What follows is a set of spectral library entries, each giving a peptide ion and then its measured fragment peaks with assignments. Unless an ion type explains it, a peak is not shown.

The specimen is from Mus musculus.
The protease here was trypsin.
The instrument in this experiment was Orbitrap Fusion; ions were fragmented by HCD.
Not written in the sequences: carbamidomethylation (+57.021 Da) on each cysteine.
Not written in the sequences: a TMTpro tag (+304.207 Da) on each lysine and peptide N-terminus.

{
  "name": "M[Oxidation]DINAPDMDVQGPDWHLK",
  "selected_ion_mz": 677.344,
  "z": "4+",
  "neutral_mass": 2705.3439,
  "peakList": [[110.072, 12, "Imm-H"], [159.092, 11, "Imm-W"], [185.093, 15, "int PD-CO"], [213.088, 59, "int PD"], [247.075, 9, "int DM"], [305.216, 17, "tag ion"], [344.129, 9, "int PDM"], [351.237, 18, "y3 2+"], [362.103, 10, "int DMD"], [444.278, 14, "y4 2+"], [451.322, 94, "y1"], [452.252, 23, "b1"], [459.156, 54, "int PDMD"], [503.281, 44, "b2-CH4SO"], [550.316, 9, "y6 2+"], [558.226, 9, "int PDMDV"], [564.407, 75, "y2"], [567.280, 100, "b2"], [578.828, 40, "y7 2+"], [616.365, 10, "b3-CH4SO"], [633.852, 15, "y8-H2O 2+"], [634.346, 28, "y8-NH3 2+"], [680.364, 36, "b3"], [692.393, 19, "y9 2+"], [701.466, 40, "y3"], [730.409, 29, "b4-CH4SO"], [749.906, 13, "y10 2+"], [750.407, 13, "y10 2+ isotope"], [794.407, 48, "b4"], [801.445, 25, "b5-CH4SO"], [815.427, 13, "y11 2+"], [865.444, 42, "b5"], [872.942, 9, "y12 2+"], [887.545, 18, "y4"], [921.466, 31, "y13 2+"], [1099.626, 14, "y6"], [1156.648, 24, "y7"], [1267.680, 8, "y8-NH3"]]
}
Posterior probability: 99%

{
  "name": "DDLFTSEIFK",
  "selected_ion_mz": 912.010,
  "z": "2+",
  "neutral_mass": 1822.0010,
  "peakList": [[120.081, 19, "Imm-F"], [305.215, 19, "tag ion"], [420.244, 18, "b1"], [451.321, 100, "y1"], [535.270, 42, "b2"], [598.389, 18, "y2"], [648.357, 20, "b3"], [795.421, 25, "b4"], [1028.592, 12, "y6"], [1029.600, 14, "y6 isotope"], [1225.638, 20, "b8"]]
}
Posterior probability: 99%

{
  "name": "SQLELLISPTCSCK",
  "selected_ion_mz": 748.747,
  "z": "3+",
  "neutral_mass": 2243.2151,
  "peakList": [[305.215, 23, "tag ion"], [392.249, 16, "b1"], [451.322, 100, "y1"], [520.307, 13, "b2"], [528.764, 14, "y6 2+"], [611.354, 59, "y2"], [698.384, 12, "y3"], [762.435, 42, "b4"], [875.522, 38, "b5"], [988.604, 32, "b6"], [1056.516, 16, "y6"], [1143.548, 11, "y7"]]
}
Posterior probability: 99%

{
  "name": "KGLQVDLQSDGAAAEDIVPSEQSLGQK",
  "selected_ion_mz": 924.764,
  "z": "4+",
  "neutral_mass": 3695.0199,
  "peakList": [[245.078, 9, "int ED"], [258.109, 8, "int EQ"], [260.089, 9, "int SDG"], [296.125, 10, "int PSE-H2O"], [305.215, 12, "tag ion"], [314.135, 10, "int PSE"], [316.114, 14, "int AED"], [387.152, 12, "int AAED"], [442.195, 16, "int PSEQ"], [451.322, 86, "y1"], [518.345, 22, "b4 2+"], [562.353, 9, "y2-NH3"], [567.881, 32, "b5 2+"], [579.381, 12, "y2"], [625.394, 75, "b6 2+"], [636.402, 71, "y3"], [639.359, 21, "y9 2+"], [681.936, 40, "b7 2+"], [745.966, 88, "b8 2+"], [749.486, 20, "y4"], [789.482, 20, "b9 2+"], [836.519, 25, "y5"], [846.996, 64, "b10 2+"], [866.504, 8, "b11-H2O 2+"], [875.507, 40, "b11 2+"], [911.025, 84, "b12 2+"], [937.539, 8, "b13-H2O 2+"], [946.543, 65, "b13 2+"], [964.577, 13, "y6"], [982.060, 24, "b14 2+"], [1046.584, 20, "b15 2+"], [1095.100, 12, "b16-H2O 2+"], [1095.585, 10, "b16-NH3 2+"], [1104.098, 100, "b16 2+"], [1160.638, 18, "b17 2+"], [1249.787, 8, "b6"], [1277.706, 95, "y9"]]
}
Posterior probability: 99%

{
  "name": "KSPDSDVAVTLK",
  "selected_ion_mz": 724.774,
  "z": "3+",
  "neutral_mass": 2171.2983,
  "peakList": [[305.215, 14, "tag ion"], [369.263, 7, "b1 2+"], [412.779, 10, "b2 2+"], [451.321, 67, "y1"], [518.820, 37, "b4 2+"], [564.406, 27, "y2"], [619.849, 100, "b6 2+"], [665.453, 48, "y3"], [669.383, 52, "b7 2+"], [704.902, 79, "b8 2+"], [737.516, 7, "b1"], [754.436, 34, "b9 2+"], [764.522, 23, "y4"], [795.956, 18, "b10-H2O 2+"], [804.961, 12, "b10 2+"], [835.560, 21, "y5"], [934.627, 15, "y6"], [1036.627, 6, "b4"], [1136.689, 13, "y8"], [1238.693, 9, "b6"], [1337.762, 6, "b7"], [1348.764, 8, "y10"], [1408.791, 9, "b8"], [1435.810, 7, "y11"]]
}
Posterior probability: 99%